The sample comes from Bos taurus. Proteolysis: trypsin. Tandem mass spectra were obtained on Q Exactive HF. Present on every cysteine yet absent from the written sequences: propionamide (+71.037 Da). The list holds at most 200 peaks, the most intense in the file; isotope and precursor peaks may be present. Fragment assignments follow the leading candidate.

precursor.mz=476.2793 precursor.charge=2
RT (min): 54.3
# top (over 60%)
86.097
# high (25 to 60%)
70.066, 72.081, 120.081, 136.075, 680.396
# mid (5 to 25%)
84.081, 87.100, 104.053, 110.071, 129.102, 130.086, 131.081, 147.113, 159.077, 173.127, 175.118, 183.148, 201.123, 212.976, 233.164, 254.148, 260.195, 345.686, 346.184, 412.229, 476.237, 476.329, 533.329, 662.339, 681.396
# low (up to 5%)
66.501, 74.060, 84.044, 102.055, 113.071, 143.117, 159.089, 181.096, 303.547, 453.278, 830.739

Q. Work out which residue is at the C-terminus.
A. Lysine [K].

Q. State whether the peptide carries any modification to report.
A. No modifications to list.

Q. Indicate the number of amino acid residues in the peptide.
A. Residues: 9.

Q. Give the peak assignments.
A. imm(V) (72.081), imm(K-NH3) (84.081), imm(L/I) (86.097), imm(L/I) 13C (87.100), imm(F) (120.081), y1-H2O+ (129.102), y1-NH3+ (130.086), a2+ (131.081), y1+ (147.113), b2+ (159.077), internal-SL-CO (173.127), internal-SL (201.123), b3-H2O+ (254.148), y2+ (260.195), y5+ (533.329), y6+ (680.396), y6+ 13C (681.396)

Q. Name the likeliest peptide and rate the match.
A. ASLFSSVLK (confidence 0.99)

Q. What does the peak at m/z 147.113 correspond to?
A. m/z 147.113 corresponds to y1+, i.e. the last residue (K), charge 1+.

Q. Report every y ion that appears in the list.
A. y1, y2, y5 and y6.